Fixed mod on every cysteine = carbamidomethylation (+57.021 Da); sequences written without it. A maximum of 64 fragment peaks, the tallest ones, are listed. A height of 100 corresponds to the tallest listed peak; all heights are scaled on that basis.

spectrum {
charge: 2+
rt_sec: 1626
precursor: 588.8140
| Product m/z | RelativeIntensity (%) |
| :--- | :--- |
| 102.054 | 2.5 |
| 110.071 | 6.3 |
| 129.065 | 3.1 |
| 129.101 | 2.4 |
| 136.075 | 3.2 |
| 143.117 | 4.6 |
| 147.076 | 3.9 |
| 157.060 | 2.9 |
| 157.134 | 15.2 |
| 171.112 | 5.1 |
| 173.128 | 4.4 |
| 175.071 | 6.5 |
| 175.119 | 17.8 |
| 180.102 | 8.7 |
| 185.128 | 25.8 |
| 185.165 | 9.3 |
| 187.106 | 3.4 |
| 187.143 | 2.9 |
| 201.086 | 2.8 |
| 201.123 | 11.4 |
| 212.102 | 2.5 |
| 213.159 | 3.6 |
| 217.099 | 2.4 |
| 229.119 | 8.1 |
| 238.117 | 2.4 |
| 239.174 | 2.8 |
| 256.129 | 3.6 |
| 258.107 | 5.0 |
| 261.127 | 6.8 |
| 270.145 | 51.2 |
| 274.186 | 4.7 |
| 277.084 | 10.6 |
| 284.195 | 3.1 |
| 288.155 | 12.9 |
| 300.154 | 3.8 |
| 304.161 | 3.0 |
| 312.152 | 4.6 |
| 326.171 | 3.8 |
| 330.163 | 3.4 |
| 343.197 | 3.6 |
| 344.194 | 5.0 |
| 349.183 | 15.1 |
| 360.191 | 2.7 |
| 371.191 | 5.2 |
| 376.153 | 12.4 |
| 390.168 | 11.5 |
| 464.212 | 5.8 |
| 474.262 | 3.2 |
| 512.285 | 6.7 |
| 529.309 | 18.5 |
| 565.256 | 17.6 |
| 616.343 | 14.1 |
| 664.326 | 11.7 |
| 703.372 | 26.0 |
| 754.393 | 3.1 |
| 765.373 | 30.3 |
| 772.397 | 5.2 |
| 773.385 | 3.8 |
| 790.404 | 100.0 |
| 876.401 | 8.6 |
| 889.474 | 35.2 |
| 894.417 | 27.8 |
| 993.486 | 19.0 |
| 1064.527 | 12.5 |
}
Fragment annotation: 175.119 (y1); 274.186 (y2); 529.309 (y5); 616.343 (y6); 703.372 (y7); 790.404 (y8); 889.474 (y9); 175.071 (b2); 288.155 (b3); 344.194 (y3-NH3); 512.285 (y5-NH3); 772.397 (y8-H2O); 773.385 (y8-NH3); 157.060 (b2-H2O); 270.145 (b3-H2O); 147.076 (a2); 173.128 (internal SL-CO); 185.165 (internal LV-CO); 187.106 (internal VS); 201.123 (internal SL); 213.159 (internal LV); 238.117 (internal SPA-H2O); 256.129 (internal SPA)
Potential peptides: {"SSLVSSSPASVR": "99%"}
Molecular formula: C48H85N15O19; Precursor mass error: -1.0 ppm; Share of listed intensity explained: 51%; Cleavages seen: 8 of 11; Order not fixed by the main ion series: P8-S10

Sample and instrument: Recorded for this sample: run type: standard. Fragmentation used: HCD. The peptides are synthetic standards.